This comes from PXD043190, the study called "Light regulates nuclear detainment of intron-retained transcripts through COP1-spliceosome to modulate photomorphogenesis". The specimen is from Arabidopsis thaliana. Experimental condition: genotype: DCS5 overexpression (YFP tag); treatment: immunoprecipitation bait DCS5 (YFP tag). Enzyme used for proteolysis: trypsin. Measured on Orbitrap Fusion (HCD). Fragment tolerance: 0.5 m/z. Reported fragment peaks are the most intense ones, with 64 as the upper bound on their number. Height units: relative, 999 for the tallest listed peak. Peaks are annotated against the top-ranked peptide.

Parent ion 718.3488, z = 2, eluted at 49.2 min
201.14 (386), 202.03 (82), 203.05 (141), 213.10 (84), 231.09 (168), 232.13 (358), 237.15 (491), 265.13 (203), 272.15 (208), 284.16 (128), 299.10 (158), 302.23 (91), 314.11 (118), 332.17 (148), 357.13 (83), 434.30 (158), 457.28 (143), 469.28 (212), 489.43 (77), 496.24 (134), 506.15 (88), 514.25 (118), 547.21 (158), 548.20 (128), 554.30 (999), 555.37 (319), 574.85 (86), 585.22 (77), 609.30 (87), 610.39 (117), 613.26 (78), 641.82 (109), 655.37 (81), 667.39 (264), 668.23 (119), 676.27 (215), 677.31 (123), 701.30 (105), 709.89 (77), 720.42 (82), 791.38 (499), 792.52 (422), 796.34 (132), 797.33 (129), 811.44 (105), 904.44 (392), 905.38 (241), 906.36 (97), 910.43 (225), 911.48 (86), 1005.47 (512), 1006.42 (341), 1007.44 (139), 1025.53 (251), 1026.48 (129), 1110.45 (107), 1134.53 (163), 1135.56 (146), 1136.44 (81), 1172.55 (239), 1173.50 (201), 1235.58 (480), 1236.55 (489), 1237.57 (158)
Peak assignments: 232.13: y2 +GR, 434.30: y4 +SD, 547.21: y5 +I, 676.27: y6 +E, 791.38: y7 +D, 904.44: y8 +I, 1005.47: y9 +T, 1134.53: y10 +E, 1235.58: y11 +T, 201.14: b2 +TV, 302.23: b3 +T, 284.16: b3-H2O, 514.25: b5-H2O, 677.31: y6 iso1, 905.38: y8 iso1, 1006.42: y9 iso1, 1135.56: y10 iso1
Assignment: TVTETIDEISDGR
Estimated confidence: confident
Chemical formula: C58H98N16O26 | Calculated mass: 1434.6838 Da | Error: -0.5 ppm | Share of listed intensity explained: 35% | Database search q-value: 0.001